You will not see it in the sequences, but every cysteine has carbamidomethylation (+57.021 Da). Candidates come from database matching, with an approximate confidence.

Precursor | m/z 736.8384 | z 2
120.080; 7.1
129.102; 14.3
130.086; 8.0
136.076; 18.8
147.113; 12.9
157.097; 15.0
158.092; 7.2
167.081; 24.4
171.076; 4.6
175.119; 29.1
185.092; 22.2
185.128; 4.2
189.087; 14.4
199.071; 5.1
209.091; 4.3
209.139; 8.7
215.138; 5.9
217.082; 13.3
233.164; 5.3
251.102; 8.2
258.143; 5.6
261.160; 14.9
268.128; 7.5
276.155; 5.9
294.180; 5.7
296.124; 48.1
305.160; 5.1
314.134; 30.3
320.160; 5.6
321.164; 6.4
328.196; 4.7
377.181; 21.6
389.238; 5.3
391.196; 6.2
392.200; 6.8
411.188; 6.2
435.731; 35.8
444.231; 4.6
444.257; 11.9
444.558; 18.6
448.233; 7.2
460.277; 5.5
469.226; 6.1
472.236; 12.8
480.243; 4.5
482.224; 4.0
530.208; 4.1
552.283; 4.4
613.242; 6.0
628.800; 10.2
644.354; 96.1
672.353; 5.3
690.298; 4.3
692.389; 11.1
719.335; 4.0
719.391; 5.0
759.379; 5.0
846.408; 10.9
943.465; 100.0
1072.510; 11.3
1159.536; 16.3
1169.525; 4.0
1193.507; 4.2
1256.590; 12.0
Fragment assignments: 175.12 -> y1, 448.23 -> y3, 644.35 -> y5, 759.38 -> y6, 846.41 -> y7, 943.47 -> y8, 472.24 -> y8++, 1072.51 -> y9, 1159.54 -> y10, 1256.59 -> y11, 628.80 -> y11++, 217.08 -> b2, 314.13 -> b3, 530.21 -> b5, 158.09 -> y1-NH3, 199.07 -> b2-H2O, 296.12 -> b3-H2O, 189.09 -> a2, 157.10 -> internal-PS-CO, 167.08 -> internal-PS-H2O, 185.09 -> internal-PS, 411.19 -> internal-PSEP, 613.24 -> internal-PSEPSD
Suggested sequence: SEPSEPSDPVLCR (confident)
Monoisotopic mass: 1471.6613 Da
Precursor mass error: +0.6 ppm
Intensity explained: 60%
Protein match: Titin (TTN, Q8WZ42)
Protein positions: 14993-15005
Organism: Homo sapiens
Neutral mass: 1471.662 Da
Order taken from the database: S1-E2, P9-V10, L11-C12

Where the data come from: Derived from Homo sapiens. Sample details: clinical group: histologically normal; time: adult; material: heart; extract: basic reversed-phase peptide fractionation; method: basic reversed-phase fractionation, LTQ Orbitrap Elite; fraction: 14. The method of fragmentation was HCD.